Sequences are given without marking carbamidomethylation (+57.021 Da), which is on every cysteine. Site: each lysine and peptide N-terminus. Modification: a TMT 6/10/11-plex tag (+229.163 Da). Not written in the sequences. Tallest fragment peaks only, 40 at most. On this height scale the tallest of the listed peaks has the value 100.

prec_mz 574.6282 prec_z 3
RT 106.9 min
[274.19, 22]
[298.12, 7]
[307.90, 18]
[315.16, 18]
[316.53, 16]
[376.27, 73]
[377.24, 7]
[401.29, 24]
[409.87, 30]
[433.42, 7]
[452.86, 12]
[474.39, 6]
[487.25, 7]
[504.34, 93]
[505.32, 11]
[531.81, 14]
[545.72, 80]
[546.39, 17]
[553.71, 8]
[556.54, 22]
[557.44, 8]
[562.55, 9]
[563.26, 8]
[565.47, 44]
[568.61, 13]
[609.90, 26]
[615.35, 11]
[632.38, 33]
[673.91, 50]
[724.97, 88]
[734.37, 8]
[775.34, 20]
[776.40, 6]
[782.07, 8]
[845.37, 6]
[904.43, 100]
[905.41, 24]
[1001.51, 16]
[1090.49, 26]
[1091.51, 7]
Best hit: ESEAEEWQQK
Probability: 0.99
Not ruled out: none in contention
Modifications: only the fixed ones
Elemental formula: C69[13C]8H118N16[15N]2O26
Error: -2.7 ppm
Matched intensity: 68%
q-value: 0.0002
From protein: Moesin, isoform CRA_a (Msn, A6IQ37)
Position in protein: 439-448
Measured neutral mass: 1720.863 Da
Residues whose order the peaks leave open: E1-E5
Explained peaks:
376.27 → y1+
377.24 → y1+ M+1
409.87 → y4++
452.86 → b6++
474.39 → y5++
487.25 → y2-NH3+
504.34 → y2+
505.32 → y2+ M+1
545.72 → b7++
565.47 → y7-H2O++
568.61 → parent-H2O+++
609.90 → b8++
615.35 → y3-NH3+
632.38 → y3+
673.91 → b9++
775.34 → b5+
776.40 → b5+ M+1
904.43 → b6+
905.41 → b6+ M+1
1090.49 → b7+
1091.51 → b7+ M+1

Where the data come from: Material from Rattus norvegicus was analysed. Conditions of this sample: strain: Han Wistar (RjHan:WI); time: 12 weeks on diet; diet: CDAA and CSAA animals mixed in one TMT plex. Proteolysis: trypsin. MS instrument: Orbitrap Fusion Lumos | fragmentation: CID. The fragment scans are low resolution (about ±0.5 m/z).